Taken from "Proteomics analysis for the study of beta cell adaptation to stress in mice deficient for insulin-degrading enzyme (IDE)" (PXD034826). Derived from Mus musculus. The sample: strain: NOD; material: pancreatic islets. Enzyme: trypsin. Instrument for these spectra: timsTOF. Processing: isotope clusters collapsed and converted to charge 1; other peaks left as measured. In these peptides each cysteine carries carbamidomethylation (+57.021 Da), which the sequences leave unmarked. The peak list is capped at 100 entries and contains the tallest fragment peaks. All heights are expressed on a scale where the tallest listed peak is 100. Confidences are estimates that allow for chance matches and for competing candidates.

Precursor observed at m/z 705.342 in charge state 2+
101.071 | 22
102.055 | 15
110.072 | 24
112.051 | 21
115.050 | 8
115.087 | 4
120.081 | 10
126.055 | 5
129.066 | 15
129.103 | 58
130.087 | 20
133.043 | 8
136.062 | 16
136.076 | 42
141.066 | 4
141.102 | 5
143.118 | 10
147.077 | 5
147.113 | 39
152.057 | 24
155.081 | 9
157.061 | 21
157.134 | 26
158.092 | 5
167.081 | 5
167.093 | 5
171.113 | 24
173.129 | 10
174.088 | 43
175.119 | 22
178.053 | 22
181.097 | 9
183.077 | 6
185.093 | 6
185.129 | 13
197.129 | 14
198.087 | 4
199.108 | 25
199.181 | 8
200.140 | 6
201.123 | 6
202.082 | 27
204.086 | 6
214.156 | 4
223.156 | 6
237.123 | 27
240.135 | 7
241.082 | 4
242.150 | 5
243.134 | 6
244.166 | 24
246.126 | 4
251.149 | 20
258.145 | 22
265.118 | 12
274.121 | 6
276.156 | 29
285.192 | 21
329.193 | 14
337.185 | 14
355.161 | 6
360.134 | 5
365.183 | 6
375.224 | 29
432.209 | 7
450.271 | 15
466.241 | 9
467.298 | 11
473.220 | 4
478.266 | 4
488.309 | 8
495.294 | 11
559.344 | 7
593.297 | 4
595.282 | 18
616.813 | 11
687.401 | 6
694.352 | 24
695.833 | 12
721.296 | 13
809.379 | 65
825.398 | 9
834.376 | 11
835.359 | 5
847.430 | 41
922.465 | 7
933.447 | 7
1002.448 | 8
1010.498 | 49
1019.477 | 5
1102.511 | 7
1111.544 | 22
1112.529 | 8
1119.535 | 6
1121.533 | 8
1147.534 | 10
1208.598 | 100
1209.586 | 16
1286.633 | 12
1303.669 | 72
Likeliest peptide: NSPTYCQAIVEK 99%
Mods: only the fixed ones | Formula: C60H96N16O21S | Calculated mass: 1408.6657 Da | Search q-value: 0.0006
Identified fragments:
147.113 y(1)
276.156 y(2)
375.224 y(3)
488.309 y(4)
559.344 y(5)
687.401 y(6)
847.430 y(7)
1010.498 y(8)
1111.544 y(9)
1208.598 y(10)
202.082 b(2)
129.103 y(1)-H2O
130.087 y(1)-NH3
258.145 y(2)-H2O
174.088 a(2)
360.134 int CQA
473.220 int CQAI
721.296 int PTYCQA
101.071 Q immonium
102.055 E immonium
133.043 C(cam) immonium
136.076 Y immonium